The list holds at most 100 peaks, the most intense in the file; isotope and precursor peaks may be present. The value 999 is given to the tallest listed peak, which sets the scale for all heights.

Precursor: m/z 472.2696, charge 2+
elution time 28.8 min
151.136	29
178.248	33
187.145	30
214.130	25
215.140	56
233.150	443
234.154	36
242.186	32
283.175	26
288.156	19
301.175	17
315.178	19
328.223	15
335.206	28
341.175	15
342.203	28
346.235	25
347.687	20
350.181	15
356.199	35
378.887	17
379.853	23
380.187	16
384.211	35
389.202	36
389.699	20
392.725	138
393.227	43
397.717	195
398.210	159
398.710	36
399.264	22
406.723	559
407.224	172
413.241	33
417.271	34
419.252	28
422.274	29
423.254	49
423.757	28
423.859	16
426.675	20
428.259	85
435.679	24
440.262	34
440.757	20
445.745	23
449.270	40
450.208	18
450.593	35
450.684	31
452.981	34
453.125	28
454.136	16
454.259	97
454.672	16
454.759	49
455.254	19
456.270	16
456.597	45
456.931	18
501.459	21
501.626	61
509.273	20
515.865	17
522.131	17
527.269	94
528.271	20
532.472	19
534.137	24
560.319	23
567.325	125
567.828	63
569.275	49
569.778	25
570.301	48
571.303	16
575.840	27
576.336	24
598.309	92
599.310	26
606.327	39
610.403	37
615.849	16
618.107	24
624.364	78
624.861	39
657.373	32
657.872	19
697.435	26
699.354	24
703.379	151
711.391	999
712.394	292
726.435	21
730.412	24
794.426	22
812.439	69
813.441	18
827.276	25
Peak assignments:
233.150 → y2 +TL
346.235 → y3 +I
417.271 → y4 +A
730.412 → y7 +QGQ
214.130 → b2 +GR
527.269 → b5 +QGQ
598.309 → b6 +A
711.391 → b7 +I
356.199 → b7^2
812.439 → b8 +T
406.723 → b8^2
215.140 → y2-H2O
328.223 → y3-H2O
399.264 → y4-H2O
347.687 → b7-NH3^2
794.426 → b8-H2O
397.717 → b8-H2O^2
398.210 → b8-NH3^2
234.154 → y2 isotope
398.710 → b8-NH3^2 isotope
407.224 → b8^2 isotope
528.271 → b5 isotope
599.310 → b6 isotope
712.394 → b7 isotope
813.441 → b8 isotope
Potential peptides:
1. GRQGQAITL | very high
Chemical formula: C39H70N14O13
Calculated monoisotopic mass: 942.5247 Da
Precursor error: -0.0 ppm
Explained intensity: 57%
Backbone bonds with an ion: 5 of 8
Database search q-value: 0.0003
Protein match: Probable ATP-dependent RNA helicase DDX49 (DDX49, Q9Y6V7)
Protein positions: 343-351
Species: Homo sapiens
Order not shown by the fragments: G1-R2, Q3-Q5

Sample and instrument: The sample was prepared from Homo sapiens. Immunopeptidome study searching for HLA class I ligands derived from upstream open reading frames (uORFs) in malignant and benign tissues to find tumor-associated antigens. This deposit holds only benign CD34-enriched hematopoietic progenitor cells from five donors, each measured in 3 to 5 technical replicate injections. Data were acquired on peptides that had not been treated with a protease. Frag. method: CID.